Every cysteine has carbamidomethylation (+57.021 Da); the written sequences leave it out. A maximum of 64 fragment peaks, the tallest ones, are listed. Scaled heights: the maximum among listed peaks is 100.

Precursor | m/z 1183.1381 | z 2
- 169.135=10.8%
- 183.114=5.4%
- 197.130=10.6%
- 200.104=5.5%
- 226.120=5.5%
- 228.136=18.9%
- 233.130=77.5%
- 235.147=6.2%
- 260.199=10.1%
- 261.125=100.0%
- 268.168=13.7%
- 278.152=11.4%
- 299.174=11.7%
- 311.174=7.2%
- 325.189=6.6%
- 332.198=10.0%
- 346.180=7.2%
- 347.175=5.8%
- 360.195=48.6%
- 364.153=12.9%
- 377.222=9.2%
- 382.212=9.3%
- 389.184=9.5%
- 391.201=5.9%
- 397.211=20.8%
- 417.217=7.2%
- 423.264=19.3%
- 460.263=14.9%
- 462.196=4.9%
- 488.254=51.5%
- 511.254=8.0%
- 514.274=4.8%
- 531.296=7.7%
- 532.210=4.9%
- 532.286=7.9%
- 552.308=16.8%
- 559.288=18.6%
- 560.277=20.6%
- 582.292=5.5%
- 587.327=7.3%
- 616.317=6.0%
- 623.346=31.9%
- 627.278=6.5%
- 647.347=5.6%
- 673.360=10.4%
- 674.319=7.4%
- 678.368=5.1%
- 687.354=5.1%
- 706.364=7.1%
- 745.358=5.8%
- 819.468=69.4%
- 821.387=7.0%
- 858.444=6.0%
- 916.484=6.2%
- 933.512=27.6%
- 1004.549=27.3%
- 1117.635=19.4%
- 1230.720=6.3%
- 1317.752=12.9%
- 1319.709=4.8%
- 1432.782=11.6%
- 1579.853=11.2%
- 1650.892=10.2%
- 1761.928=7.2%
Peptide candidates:
1. GAVPYVQAFDSLLANPVAEYLK (confidence 99%)
Mods: none
Theoretical neutral mass: 2364.2365 Da
Precursor error: +10.6 ppm
Bond coverage: 17 of 21
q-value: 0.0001
From protein: Adenylyl cyclase-associated protein 1 (Cap1, Q08163)
Residues: 38-59
Order not fixed by the main ion series: G1-V3, P16-V17, L21-K22
Explained peaks: 228.136 is b3 | 260.199 is y2 | 268.168 is internal AVP | 299.174 is internal VQA | 311.174 is internal NPV | 325.189 is b4 | 347.175 is internal QAF | 360.195 is internal VPY | 364.153 is internal AEY | 382.212 is internal ANPV | 391.201 is internal YVQ | 397.211 is internal PVAE | 423.264 is y3 | 488.254 is b5 | 552.308 is y4 | 559.288 is internal PYVQA | 560.277 is internal PVAEY | 587.327 is b6 | 623.346 is y5 | 673.360 is internal PVAEYL | 706.364 is internal PYVQAF | 819.468 is y7 | 916.484 is y8-NH3 | 933.512 is y8 | 1004.549 is y9 | 1117.635 is y10 | 1230.720 is y11 | 1317.752 is y12 | 1432.782 is y13 | 1579.853 is y14 | 1650.892 is y15 | 1761.928 is y16-NH3

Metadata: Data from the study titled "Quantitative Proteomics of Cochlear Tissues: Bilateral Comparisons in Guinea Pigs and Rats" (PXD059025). Species in the dataset: Rattus norvegicus and Cavia porcellus. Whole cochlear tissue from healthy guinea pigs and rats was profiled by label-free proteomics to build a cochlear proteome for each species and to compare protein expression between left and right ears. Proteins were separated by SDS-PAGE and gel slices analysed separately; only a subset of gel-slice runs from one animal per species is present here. Experimental condition: run type: fraction series; material: cochlea (whole tissue); health: healthy; extract: SDS-PAGE in-gel trypsin digest; fraction: gel slice 4. Digestion: trypsin. Data were collected with HCD fragmentation on Q Exactive.